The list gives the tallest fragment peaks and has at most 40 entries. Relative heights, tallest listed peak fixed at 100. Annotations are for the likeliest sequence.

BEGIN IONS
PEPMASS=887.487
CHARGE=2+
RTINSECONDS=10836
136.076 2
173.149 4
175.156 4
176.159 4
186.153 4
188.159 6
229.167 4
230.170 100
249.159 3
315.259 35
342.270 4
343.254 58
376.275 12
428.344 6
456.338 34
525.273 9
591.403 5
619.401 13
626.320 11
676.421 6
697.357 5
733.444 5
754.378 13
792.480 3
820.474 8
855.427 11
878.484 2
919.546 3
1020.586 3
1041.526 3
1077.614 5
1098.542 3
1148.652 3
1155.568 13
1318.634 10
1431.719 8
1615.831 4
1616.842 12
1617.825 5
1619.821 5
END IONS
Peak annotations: 376.28 y1 +K[+229.1629] | 525.27 y2 +C[+45.9877] | 626.32 y3 +T | 697.36 y4 +A | 754.38 y5 +G | 855.43 y6 +T | 1041.53 y8 +SV | 1098.54 y9 +G | 1155.57 y10 +G | 1318.63 y11 +Y | 1431.72 y12 +I | 343.25 b1 +[+229.1629]-I | 456.34 b2 +I | 619.40 b3 +Y | 676.42 b4 +G | 733.44 b5 +G | 820.47 b6 +S | 919.55 b7 +V | 1020.59 b8 +T | 1077.61 b9 +G | 1148.65 b10 +A | 315.26 a1 | 428.34 a2 | 591.40 a3 | 792.48 a6 | 878.48 prec-H2O²⁺ | 136.08 immonium Y | 230.17 whole tag
Plausible peptides:
* [+229.1629]-IIYGGSVTGATC[+45.9877]K[+229.1629] (confident)
Monoisotopic mass: 1772.9571 Da
Intensity explained: 87%
Bonds covered: 12 of 12
Taxon: Oryctolagus cuniculus
Order not shown by the fragments: none

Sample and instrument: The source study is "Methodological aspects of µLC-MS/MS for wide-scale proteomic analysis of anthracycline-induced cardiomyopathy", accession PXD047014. Sample source (organism): Oryctolagus cuniculus. LV myocardium lysed in SDC/urea, TCEP/MMTS, acetone precipitation, Lys-C/trypsin digestion, TMT 10-plex labelling and pooling, high-pH reversed-phase fractionation, microflow (HALO C18, 1 mm) or nanoflow LC on Q Exactive Plus, positive mode MS2. Experimental condition: strain: New Zealand White; material: left ventricular myocardium; tmt channels: daunorubicin-treated and saline control, 3 animals each. Proteins were cut into peptides with trypsin. Fragmented using HCD.